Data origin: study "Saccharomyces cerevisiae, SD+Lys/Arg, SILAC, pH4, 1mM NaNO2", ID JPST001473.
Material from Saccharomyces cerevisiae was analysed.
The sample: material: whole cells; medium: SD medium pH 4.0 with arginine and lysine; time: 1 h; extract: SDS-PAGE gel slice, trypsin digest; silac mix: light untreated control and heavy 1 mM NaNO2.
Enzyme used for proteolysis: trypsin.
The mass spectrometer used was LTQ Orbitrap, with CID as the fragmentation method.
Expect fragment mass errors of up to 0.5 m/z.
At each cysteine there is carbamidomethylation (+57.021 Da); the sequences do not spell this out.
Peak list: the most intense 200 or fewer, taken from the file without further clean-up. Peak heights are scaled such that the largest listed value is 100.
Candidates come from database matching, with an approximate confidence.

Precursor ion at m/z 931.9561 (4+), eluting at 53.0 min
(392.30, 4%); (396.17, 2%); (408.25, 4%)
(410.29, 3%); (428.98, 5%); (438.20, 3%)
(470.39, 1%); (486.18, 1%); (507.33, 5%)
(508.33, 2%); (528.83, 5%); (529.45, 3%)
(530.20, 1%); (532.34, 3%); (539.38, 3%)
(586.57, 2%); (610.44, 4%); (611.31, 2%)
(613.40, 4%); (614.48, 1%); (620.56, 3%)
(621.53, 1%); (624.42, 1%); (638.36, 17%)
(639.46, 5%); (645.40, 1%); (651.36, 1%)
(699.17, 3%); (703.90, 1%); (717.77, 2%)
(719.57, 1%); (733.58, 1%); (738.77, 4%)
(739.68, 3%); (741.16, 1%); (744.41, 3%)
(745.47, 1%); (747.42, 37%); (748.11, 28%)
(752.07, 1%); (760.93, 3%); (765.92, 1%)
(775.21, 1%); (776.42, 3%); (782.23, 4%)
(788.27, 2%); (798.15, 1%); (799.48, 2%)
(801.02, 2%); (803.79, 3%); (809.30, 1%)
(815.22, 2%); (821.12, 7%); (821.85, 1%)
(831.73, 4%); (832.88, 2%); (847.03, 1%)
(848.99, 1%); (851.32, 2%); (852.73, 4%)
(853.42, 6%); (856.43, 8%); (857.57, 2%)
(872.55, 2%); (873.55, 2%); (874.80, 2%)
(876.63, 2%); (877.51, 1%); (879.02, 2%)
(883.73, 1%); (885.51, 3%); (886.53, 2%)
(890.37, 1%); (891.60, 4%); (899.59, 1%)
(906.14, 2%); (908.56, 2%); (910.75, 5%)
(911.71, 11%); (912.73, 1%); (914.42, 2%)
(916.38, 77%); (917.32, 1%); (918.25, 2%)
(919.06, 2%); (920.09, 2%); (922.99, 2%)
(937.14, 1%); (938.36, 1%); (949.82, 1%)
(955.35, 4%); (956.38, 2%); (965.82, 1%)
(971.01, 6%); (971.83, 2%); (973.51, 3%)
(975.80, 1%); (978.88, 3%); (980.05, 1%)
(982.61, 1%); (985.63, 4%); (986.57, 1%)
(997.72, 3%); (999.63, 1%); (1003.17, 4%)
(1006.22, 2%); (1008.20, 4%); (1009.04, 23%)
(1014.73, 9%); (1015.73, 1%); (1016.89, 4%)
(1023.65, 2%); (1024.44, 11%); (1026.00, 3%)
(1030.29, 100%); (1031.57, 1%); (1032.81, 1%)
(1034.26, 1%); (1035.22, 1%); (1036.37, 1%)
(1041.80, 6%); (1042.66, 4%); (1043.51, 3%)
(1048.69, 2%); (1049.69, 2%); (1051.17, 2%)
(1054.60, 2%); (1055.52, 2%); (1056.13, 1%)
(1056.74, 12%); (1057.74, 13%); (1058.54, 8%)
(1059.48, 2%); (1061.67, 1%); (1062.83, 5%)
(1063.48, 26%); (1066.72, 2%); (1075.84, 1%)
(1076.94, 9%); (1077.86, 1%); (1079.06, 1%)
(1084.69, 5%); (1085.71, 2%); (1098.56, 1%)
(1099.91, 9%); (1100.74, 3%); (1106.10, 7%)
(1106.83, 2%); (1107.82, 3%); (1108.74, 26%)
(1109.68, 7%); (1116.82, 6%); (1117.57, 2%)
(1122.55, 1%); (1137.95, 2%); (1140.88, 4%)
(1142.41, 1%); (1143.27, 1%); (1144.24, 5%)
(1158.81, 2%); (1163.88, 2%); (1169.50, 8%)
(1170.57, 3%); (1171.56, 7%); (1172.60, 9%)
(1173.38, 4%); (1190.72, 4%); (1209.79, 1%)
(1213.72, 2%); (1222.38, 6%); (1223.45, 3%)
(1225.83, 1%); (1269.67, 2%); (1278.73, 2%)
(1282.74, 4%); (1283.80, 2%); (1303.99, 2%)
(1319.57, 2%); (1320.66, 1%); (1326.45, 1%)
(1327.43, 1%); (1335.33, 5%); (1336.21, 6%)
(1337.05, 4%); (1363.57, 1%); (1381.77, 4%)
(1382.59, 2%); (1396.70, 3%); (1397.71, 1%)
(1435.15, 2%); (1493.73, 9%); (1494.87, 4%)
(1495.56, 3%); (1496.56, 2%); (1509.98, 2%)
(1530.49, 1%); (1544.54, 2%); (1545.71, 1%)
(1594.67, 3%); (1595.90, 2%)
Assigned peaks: {"613.40": "y4", "856.43": "y6 +GW", "1171.56": "y9 +DAE", "1396.70": "y11 +PQ", "1493.73": "y12 +P", "747.42": "y12^2", "971.01": "y16^2", "1014.73": "y17^2 +S", "1057.74": "y18^2 +S", "1108.74": "y19^2 +T", "1172.60": "y20^2 +K", "1278.73": "y22^2 +IV", "1336.21": "y23^2 +D", "1030.29": "y27^3", "410.29": "b4", "539.38": "b5 +E", "638.36": "b6 +V", "1054.60": "b10", "1169.50": "b11 +D", "1282.74": "b12 +I", "1381.77": "b13 +V", "1435.15": "b27^2", "614.48": "y4 13C", "639.46": "b6 13C", "857.57": "y6 13C", "1055.52": "b10 13C", "1170.57": "b11 13C", "1283.80": "b12 13C", "1382.59": "b13 13C", "1397.71": "y11 13C", "1494.87": "y12 13C"}
Sequence: (-17.03)-QGKLEVPGYVDIVKTSSGNEM(+15.99)PPQDAEGWFYKR
Probability: 99%
Alternatives: n/a
Modifications: cyclisation to pyroglutamate on the N-terminus and oxidation on M21
Chemical formula: C167H250N42O53S
Mass error: +2.0 ppm